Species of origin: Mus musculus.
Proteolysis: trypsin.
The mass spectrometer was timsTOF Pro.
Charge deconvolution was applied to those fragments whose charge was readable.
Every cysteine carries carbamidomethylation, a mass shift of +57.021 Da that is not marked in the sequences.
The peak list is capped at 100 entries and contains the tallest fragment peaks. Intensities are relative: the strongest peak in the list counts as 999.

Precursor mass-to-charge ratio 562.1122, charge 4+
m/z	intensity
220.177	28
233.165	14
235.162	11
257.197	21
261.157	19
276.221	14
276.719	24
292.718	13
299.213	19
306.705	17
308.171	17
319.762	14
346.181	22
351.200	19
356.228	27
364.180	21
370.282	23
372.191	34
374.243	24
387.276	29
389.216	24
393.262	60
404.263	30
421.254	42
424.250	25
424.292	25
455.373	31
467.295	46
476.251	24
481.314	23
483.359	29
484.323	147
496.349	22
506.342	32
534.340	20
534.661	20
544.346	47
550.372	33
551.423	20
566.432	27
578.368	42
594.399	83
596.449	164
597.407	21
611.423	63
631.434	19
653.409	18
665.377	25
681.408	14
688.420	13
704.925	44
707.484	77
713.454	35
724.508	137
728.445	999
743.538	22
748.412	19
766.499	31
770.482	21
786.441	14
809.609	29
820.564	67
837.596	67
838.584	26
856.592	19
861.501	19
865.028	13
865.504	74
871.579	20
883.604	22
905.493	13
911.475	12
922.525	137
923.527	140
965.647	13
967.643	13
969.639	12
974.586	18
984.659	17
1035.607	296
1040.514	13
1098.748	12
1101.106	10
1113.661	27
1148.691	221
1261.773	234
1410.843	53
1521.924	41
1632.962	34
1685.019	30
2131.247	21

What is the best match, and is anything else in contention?
KKILLQLFLLLGHPFPVIR, 99%

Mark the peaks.
  728.445 y6
  1035.607 y9
  1261.773 y11
  1148.691 y10
  596.449 b5
  484.323 y4
  923.527 y8+i
  724.508 b6
  922.525 y8
  707.484 b6-NH3
  865.504 y7
  837.596 b7
  820.564 b7-NH3
  467.295 y4-NH3
  704.925 y12^2
  421.254 int LLGH
  1521.924 y13
  1632.962 y14-NH3
  455.373 a4
  483.359 b4
  387.276 y3
  374.243 int LFL
  389.216 int QLF
  370.282 b3
  257.197 b2
  597.407 b10-NH3^2
  261.157 int LF
  653.409 b17^3
  984.659 b8
  308.171 int LGH
  233.165 int LF-CO
  967.643 b8-NH3
  905.493 y8-NH3

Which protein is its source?
Tubulin-specific chaperone D (Tbcd, Q8BYA0), residues 1110 to 1128.

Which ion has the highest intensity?
m/z 728.445 is identified as y6, representing the last 6 residues (PFPVIR), charge 1+.

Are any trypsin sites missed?
The missed-cleavage count is 2, with no cut after K1 and K2.